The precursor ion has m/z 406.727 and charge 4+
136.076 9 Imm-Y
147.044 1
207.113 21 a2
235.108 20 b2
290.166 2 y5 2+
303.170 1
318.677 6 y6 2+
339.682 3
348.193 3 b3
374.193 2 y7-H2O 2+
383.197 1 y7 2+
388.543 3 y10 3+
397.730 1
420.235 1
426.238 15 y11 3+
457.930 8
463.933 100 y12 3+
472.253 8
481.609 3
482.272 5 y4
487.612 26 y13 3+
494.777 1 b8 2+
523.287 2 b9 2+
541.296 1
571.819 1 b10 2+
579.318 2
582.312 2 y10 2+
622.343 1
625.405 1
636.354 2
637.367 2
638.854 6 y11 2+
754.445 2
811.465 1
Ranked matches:
#1 YALLRLEEGPPHTK | 0.99
Elemental formula: C74H118N20O21
Theoretical neutral mass: 1622.8780 Da
Matched intensity: 85%
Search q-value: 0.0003
Residues the ladder does not order: R5-E7, P11-K14

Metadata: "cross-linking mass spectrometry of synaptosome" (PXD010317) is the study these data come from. Derived from Mus musculus. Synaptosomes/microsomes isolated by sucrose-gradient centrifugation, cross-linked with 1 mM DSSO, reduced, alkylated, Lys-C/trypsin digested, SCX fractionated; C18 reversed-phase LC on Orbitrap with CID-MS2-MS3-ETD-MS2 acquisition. Sample conditions: run type: fraction series; strain: C57BL/6; material: hippocampus; extract: synaptosome fraction; treatment: DSSO cross-linking; fraction: SCX fraction 19. Digestion protease: trypsin. MS/MS on LTQ Orbitrap Elite, fragmentation by CID.